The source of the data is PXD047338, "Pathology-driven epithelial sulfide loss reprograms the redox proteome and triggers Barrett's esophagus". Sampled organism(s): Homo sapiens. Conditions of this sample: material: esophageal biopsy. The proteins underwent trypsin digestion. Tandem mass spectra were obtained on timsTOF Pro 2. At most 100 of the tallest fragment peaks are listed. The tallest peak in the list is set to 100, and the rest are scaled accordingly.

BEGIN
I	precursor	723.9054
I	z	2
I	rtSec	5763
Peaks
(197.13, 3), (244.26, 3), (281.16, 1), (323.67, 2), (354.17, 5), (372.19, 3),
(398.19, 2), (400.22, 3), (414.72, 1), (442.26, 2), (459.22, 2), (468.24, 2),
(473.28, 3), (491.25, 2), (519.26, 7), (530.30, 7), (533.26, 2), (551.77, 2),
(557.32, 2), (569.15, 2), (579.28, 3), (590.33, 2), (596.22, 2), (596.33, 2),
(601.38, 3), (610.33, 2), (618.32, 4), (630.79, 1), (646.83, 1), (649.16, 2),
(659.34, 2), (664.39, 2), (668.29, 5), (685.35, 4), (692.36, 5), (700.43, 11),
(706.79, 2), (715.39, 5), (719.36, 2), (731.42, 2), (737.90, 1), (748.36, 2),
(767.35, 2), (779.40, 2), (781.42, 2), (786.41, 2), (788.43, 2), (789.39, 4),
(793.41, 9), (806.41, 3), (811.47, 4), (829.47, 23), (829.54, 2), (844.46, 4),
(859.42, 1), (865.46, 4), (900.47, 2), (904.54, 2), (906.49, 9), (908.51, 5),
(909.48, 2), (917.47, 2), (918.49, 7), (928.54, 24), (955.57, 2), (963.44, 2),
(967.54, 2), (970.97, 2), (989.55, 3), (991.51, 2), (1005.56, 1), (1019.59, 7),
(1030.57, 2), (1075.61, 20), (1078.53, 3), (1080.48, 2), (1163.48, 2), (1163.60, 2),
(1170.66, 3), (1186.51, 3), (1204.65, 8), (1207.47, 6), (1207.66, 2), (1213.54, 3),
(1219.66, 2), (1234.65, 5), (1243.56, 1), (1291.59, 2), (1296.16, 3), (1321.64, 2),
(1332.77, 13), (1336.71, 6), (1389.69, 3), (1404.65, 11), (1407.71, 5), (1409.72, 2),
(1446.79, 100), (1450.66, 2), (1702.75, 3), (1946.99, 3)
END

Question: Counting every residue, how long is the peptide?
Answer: The peptide is 13 residues long.

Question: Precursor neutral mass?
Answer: A neutral mass of 1445.796 Da follows from (m/z − 1.00728) × 2.

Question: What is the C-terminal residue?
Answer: Arginine (R)

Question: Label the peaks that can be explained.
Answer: y6 (700.43), y7 +E (829.47), y8 +V (928.54), y9 +F (1075.61), y10 +E (1204.65), b4 (372.19), b6 +FV (618.32), b9 +EAV (917.47), y3-NH3 (400.22), y7-H2O (811.47), b4-H2O (354.17), a6 (590.33), p-NH3++ (715.39), p (1446.79)

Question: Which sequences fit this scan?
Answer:
#1 GGKEFVEAVLELR, probability 99%

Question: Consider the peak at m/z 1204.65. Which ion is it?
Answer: m/z 1204.65 is labelled y10, which refers to the last 10 residues (EFVEAVLELR), charge 1+.

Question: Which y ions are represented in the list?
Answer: y6, y7, y8, y9 and y10.